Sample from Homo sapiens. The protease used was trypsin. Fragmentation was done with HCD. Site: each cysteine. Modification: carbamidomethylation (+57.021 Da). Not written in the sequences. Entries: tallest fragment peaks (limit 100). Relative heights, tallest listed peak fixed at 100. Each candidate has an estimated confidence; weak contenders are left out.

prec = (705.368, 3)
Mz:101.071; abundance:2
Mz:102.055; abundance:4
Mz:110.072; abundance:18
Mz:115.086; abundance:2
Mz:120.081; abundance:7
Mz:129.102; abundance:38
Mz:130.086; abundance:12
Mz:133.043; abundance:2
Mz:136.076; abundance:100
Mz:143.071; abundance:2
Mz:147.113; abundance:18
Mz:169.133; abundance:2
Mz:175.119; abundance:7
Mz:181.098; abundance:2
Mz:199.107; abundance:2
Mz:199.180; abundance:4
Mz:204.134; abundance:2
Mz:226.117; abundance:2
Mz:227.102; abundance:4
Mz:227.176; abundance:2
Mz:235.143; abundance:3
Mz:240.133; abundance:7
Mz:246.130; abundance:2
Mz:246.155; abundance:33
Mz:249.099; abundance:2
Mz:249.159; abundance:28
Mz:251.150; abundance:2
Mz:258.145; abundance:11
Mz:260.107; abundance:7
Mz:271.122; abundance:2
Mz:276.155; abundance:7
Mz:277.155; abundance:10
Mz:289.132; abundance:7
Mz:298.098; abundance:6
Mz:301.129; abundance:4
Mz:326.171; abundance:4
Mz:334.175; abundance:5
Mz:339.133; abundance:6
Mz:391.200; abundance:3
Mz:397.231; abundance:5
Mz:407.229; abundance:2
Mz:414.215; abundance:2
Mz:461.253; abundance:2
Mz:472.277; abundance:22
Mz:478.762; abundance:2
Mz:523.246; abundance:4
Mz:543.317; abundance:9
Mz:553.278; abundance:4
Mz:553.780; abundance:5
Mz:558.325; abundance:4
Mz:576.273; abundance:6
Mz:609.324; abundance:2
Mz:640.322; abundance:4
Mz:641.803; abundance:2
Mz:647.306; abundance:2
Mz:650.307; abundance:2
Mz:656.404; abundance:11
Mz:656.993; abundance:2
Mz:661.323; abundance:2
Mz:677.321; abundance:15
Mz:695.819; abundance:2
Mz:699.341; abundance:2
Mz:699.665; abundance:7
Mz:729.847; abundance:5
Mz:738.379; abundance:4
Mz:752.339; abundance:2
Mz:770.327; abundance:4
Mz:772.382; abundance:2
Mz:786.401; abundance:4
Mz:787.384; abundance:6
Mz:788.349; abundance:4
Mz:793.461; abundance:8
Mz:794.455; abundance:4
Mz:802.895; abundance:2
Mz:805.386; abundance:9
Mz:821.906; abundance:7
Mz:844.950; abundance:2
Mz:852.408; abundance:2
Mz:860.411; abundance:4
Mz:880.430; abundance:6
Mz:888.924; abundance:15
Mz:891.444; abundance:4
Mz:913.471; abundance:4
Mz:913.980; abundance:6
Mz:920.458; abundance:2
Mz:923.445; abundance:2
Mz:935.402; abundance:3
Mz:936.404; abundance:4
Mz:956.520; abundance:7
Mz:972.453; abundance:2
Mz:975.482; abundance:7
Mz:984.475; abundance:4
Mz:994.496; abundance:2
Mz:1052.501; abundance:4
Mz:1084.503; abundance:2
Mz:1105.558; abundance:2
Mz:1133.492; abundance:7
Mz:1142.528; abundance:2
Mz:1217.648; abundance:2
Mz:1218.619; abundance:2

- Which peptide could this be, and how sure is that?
  KCHTQDKFIYHLAPVEK (prob. 0.99)

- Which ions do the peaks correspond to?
  136.076,immonium Y
129.102,y1-H2O
249.159,IY-CO internal
472.277,y4
110.072,immonium H
147.113,y1
130.086,y1-NH3
258.145,y2-H2O
656.404,y6
277.155,IY internal
543.317,y5
793.461,y7
956.520,y8
120.081,immonium F
975.482,b16-H2O++
821.906,b13++
276.155,y2
289.132,b2
298.098,CH internal
913.980,y15++ 13C
729.847,b11++
397.231,y7++
984.475,b16++
523.246,b8++
913.471,y15++
301.129,YH internal
102.055,immonium E
770.327,b6
326.171,PVE internal
786.401,b12++
391.200,DKF internal
414.215,IYH internal
251.150,HL internal
478.762,y8++
133.043,immonium C(cam)
101.071,immonium Q
271.122,b2-H2O
661.323,b10++
609.324,y15+++
844.950,y14++